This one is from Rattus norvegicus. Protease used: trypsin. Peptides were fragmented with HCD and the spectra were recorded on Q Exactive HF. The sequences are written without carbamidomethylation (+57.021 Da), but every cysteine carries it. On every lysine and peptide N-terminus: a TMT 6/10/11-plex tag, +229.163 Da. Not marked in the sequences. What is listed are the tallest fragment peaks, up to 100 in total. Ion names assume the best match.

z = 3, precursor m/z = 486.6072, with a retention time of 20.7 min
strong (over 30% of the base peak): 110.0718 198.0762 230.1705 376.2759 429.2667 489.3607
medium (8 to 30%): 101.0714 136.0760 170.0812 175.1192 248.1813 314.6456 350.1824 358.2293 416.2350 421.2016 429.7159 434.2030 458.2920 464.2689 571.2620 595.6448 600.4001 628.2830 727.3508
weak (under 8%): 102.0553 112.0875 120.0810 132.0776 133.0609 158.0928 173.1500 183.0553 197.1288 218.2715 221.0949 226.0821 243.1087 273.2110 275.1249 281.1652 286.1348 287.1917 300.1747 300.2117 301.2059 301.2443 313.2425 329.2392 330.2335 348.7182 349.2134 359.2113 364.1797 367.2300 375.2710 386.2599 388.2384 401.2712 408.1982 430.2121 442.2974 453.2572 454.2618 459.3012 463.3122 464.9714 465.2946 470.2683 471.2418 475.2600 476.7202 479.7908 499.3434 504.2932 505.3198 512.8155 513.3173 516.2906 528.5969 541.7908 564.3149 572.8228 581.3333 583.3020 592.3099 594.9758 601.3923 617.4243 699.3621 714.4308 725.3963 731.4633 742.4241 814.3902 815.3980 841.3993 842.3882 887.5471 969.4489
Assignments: 101.0714 (immonium Q), 102.0553 (immonium E), 120.0810 (immonium F), 136.0760 (immonium Y), 230.1705 (intact tag), 287.1917 (b1), 376.2759 (y1), 489.3607 (y2), 600.4001 (y3-NH3), 617.4243 (y3), 841.3993 (b5), 969.4489 (b6)
Putative peptide: GYFDEQLK [very likely, 85%]; another sequence or form [long shot, 15%]
Elemental formula: C62[13C]8H106N12[15N]2O19
Precursor mass error: +2.1 ppm
Share of listed intensity explained: 28%
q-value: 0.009
Taxon: Rattus norvegicus
Residues whose order the peaks leave open: Y2-E5